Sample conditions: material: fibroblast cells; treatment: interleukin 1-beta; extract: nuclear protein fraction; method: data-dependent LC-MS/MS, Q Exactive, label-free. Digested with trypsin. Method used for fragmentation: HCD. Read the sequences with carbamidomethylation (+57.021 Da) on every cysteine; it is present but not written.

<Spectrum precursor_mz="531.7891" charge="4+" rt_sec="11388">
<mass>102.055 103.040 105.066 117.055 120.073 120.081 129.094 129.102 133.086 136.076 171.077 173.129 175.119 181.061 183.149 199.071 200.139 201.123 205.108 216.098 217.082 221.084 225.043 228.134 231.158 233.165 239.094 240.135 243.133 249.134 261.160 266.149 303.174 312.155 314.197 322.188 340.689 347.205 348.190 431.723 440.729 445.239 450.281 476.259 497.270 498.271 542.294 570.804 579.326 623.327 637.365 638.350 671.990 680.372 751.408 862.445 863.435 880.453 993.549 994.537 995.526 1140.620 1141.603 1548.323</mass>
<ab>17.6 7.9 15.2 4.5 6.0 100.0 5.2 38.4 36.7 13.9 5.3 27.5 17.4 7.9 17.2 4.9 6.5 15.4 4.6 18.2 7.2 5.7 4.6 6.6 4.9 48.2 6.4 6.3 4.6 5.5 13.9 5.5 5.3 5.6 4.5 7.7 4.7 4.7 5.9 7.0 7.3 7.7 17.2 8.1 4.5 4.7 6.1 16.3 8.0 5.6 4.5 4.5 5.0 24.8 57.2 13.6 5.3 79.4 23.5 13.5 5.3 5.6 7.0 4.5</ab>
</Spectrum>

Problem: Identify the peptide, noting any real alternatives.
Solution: SQKTPIESLFIEATEKFR
Posterior probability: 0.99

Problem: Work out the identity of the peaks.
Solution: imm(F) at 120.081; y7 at 880.453; y6 at 751.408; int LF-CO at 233.165; int SL-CO at 173.129; y5 at 680.372; b2 at 216.098; imm(E) at 102.055; y1 at 175.119; y3 at 450.281; y9(2+) at 570.804; int SL at 201.123; int LF at 261.160; y7-H2O at 862.445; y4 at 579.326; y2 at 322.188; b4 at 445.239; y7(2+) at 440.729; int ES at 217.082; y7-H2O(2+) at 431.723; b5 at 542.294; int SLF at 348.190; b2-NH3 at 199.071; y5(2+) at 340.689; int IE at 243.133; b6-NH3 at 638.350; b6-H2O at 637.365; y8(2+) at 497.270

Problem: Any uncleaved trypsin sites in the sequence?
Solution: Count: 2. Location: after K3 and K16.

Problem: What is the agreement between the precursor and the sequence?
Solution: Calculated m/z: 531.7888; error: +0.5 ppm.